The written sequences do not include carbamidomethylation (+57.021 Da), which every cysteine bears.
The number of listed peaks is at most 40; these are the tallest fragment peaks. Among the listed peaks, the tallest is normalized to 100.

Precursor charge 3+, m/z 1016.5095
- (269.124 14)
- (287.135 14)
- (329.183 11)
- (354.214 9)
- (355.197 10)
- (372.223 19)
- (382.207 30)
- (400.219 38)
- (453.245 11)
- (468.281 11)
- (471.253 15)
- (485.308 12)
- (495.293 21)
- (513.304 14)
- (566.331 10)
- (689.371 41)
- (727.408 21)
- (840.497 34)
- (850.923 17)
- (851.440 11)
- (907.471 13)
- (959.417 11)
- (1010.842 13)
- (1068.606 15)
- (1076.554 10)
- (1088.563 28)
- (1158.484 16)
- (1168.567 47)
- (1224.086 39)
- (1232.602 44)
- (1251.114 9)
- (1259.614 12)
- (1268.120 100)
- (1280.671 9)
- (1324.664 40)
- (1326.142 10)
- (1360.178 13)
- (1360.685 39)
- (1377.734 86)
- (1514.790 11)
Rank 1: LGGTALAQCFSQLGEHPPDLDLPENLVR (very strong, 99%)
Modifications: only the fixed ones; Elemental formula: C133H211N37O43S; Calculated mass: 3046.5182 Da; Backbone bonds with an ion: 14 of 27; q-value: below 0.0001; Observed mass: 3046.507 Da; Stretches of unproven order: L1-T4, F10-Q12, G14-E15, P18-D19, L20-D21, P23-R28
Peaks accounted for:
- (269.124 14) (?)
- (287.135 14) (internal GGTA)
- (329.183 11) (b4)
- (354.214 9) (?)
- (355.197 10) (y6-H2O^2)
- (372.223 19) (a5)
- (382.207 30) (b5-H2O)
- (400.219 38) (b5)
- (453.245 11) (?)
- (468.281 11) (?)
- (471.253 15) (?)
- (485.308 12) (a6)
- (495.293 21) (b6-H2O)
- (513.304 14) (b6)
- (566.331 10) (b7-H2O)
- (689.371 41) (y12^2)
- (727.408 21) (y6)
- (840.497 34) (y7)
- (850.923 17) (y15^2)
- (851.440 11) (?)
- (907.471 13) (y16^2)
- (959.417 11) (?)
- (1010.842 13) (parent-NH3^3)
- (1068.606 15) (y9)
- (1076.554 10) (?)
- (1088.563 28) (y19^2)
- (1158.484 16) (?)
- (1168.567 47) (y20^2)
- (1224.086 39) (y21-NH3^2)
- (1232.602 44) (y21^2)
- (1251.114 9) (?)
- (1259.614 12) (y22-NH3^2)
- (1268.120 100) (y22^2)
- (1280.671 9) (y11)
- (1324.664 40) (y23^2)
- (1326.142 10) (?)
- (1360.178 13) (y24^2)
- (1360.685 39) (y24^2 iso1)
- (1377.734 86) (y12)
- (1514.790 11) (y13)

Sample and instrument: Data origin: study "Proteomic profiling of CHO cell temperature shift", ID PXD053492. Derived from Cricetulus griseus. Experimental condition: strain: CHO-K1 (monoclonal antibody producing); material: cells; medium: SFM-II; treatment: 37 °C (no shift). Digestion enzyme: trypsin. Mass spectrometer Orbitrap Eclipse, fragmentation HCD.